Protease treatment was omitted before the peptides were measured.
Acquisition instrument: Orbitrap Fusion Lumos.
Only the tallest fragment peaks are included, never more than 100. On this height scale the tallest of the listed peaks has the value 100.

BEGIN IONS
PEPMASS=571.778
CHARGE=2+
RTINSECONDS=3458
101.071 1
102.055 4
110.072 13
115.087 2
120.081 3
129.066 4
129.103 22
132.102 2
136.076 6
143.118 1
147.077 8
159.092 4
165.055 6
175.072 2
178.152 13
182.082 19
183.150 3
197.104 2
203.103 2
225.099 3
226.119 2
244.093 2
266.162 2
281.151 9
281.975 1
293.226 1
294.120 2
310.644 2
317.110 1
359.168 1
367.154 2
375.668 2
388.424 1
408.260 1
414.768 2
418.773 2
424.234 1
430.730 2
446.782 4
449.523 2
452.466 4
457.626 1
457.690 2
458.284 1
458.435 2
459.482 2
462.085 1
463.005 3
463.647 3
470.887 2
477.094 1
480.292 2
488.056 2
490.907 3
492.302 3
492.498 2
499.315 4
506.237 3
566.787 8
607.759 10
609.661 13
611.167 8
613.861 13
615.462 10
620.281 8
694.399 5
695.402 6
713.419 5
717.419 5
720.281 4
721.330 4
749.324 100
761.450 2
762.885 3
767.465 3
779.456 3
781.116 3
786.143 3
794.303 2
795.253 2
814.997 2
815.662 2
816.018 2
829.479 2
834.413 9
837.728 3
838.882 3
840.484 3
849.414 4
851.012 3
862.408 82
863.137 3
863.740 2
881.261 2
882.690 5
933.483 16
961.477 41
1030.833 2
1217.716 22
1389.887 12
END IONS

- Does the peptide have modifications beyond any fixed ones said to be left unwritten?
  No modifications to list.

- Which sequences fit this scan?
  RSDFNEIVY - 99%

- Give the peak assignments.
  102.055 = Imm-E; 120.081 = Imm-F; 136.076 = Imm-Y; 182.082 = y1+; 244.093 = int. NE; 281.151 = y2+; 310.644 = b5++; 359.168 = b3+; 506.237 = b4+; 620.281 = b5+; 721.330 = a6+; 749.324 = b6+; 834.413 = a7+; 862.408 = b7+; 933.483 = a8+; 961.477 = b8+

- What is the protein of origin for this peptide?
  Transmembrane protein 117 (TMEM117, Q9H0C3), residues 470 to 478.

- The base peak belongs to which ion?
  The ion b6+ gives the peak at m/z 749.324; it corresponds to the first 6 residues (RSDFNE), charge 1+.

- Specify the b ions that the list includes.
  b3, b4, b5, b6, b7 and b8.